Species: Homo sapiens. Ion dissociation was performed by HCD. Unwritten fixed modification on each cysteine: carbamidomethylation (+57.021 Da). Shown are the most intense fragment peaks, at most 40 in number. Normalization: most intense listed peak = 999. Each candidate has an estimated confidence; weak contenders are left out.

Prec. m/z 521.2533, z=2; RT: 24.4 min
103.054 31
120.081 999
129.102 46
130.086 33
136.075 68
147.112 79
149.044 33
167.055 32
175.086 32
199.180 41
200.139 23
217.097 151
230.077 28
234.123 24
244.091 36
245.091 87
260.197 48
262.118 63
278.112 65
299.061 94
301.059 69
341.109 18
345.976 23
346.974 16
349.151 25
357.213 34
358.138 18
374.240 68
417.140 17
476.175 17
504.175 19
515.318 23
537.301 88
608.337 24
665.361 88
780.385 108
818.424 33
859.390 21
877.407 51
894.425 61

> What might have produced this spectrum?
FNDGAYNIK
Probability: 99%

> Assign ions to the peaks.
y1 +K 147.112
y2 +I 260.197
y3 +N 374.240
y4 +Y 537.301
y5 +A 608.337
y6 +G 665.361
y7 +D 780.385
y8 +N 894.425
b2 +FN 262.118
y1-H2O 129.102
y1-NH3 130.086
y3-NH3 357.213
y8-NH3 877.407
b2-NH3 245.091
b4-NH3 417.140
a2 234.123
a3 349.151
internal-ND 230.077
internal-DGA 244.091
internal-YN 278.112
internal-NDGA 358.138
F immonium 120.081
Y immonium 136.075